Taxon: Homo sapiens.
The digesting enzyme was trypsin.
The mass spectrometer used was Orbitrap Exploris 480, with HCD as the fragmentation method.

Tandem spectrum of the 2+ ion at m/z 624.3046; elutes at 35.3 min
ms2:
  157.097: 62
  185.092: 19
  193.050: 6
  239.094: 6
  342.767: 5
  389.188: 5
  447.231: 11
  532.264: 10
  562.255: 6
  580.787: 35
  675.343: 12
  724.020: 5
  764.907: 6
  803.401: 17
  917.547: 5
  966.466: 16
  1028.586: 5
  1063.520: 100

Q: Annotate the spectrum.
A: {"157.097": "a2", "185.092": "b2", "447.231": "y4", "532.264": "y9(2+)", "562.255": "y5", "580.787": "y10(2+)", "675.343": "y6", "803.401": "y7", "966.466": "y8", "1063.520": "y9"}

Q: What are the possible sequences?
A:
* SPPYQLDSQGR - 0.99

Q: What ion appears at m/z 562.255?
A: It is y5 at m/z 562.255: the last 5 residues (DSQGR), charge 1+.

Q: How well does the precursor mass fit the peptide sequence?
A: A theoretical m/z of 624.3044 puts the error at +0.3 ppm.

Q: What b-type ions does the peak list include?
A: b2.